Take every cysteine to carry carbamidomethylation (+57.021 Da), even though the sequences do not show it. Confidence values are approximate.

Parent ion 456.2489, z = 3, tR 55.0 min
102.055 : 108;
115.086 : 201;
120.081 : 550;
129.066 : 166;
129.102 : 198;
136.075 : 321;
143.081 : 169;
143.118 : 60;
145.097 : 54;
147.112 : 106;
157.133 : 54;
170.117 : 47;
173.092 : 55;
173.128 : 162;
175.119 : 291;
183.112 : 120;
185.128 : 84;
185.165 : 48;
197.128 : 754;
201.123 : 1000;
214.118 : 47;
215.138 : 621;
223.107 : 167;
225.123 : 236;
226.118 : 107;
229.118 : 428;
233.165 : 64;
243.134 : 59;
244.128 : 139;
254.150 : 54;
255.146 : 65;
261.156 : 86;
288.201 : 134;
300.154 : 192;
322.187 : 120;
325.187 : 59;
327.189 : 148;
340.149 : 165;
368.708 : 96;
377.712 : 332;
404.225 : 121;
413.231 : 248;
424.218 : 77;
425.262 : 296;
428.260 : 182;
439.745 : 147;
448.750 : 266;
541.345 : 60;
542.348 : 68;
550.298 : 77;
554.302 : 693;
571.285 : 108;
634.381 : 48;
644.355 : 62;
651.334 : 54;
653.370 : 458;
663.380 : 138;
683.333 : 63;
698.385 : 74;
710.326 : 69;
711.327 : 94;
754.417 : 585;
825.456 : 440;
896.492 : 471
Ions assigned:
mz,ion
175.12,y1 +R
288.20,y2 +L
425.26,y3 +H
554.30,y4 +E
653.37,y5 +V
327.19,y5++
754.42,y6 +T
377.71,y6++
825.46,y7 +A
413.23,y7++
896.49,y8 +A
448.75,y8++
243.13,b2 +EI
368.71,y6-H2O++
404.23,y7-H2O++
439.75,y8-H2O++
225.12,b2-H2O
340.15,b3-H2O
102.06,a1
215.14,a2
115.09,internal-AA-CO
143.08,internal-AA
145.10,internal-AT-CO
157.13,internal-IA-CO
173.09,internal-AT
173.13,internal-TV-CO
183.11,internal-TV-H2O
185.13,internal-IA
201.12,internal-TV
226.12,internal-AAT-H2O
229.12,internal-ID
244.13,internal-AAT
300.15,internal-DIA
Rank 1: EIDIAATVEHLR (confidence 0.99)
Modifications: none
Monoisotopic mass: 1365.7252 Da
Precursor error: -0.3 ppm
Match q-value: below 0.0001
Measured neutral mass: 1365.725 Da

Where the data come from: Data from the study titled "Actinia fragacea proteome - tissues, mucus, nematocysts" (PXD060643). In terms of species, the sample is from Actinia fragacea. Sample conditions: material: nematocysts; extract: SDT buffer protein extract, trypsin digest. Peptides were produced with trypsin as the protease. The peptides were measured on Q Exactive HF.